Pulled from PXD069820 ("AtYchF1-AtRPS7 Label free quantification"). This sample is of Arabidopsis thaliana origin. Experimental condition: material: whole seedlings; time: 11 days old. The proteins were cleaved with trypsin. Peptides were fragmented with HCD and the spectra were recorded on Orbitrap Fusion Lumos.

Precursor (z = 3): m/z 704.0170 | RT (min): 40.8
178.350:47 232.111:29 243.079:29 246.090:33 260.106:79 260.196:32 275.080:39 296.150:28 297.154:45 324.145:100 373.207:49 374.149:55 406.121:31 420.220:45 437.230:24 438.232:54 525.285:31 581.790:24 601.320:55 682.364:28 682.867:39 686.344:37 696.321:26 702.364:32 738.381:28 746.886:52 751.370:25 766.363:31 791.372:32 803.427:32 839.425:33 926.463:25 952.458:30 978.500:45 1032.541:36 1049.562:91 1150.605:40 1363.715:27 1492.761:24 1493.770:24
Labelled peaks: y9 = 1049.56 | b2 = 260.11 | b3 = 374.15 | y5 = 601.32 | y14²⁺ = 746.89 | y7²⁺ = 420.22 | y10 = 1150.61 | y13²⁺ isotope = 682.87 | internal C[Carbamidomethyl]N = 275.08 | y9-NH3 = 1032.54 | y7 = 839.43 | internal NM = 246.09 | y2 = 260.20 | y15²⁺ = 803.43 | y6 = 702.36 | internal C[Carbamidomethyl]NM = 406.12 | y9²⁺ = 525.29 | a2 = 232.11 | y13²⁺ = 682.36 | y13 = 1363.72 | b13-NH3²⁺ = 696.32 | y14 isotope = 1493.77 | y14 = 1492.76
Putative peptide: VC[Carbamidomethyl]NMIEGGVTPLHTPDELK (confidence 99%)
Calculated monoisotopic mass: 2109.0235 Da | Mass error: +2.7 ppm | Bond coverage: 11 of 18 | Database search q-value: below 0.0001 | Precursor neutral mass: 2109.029 Da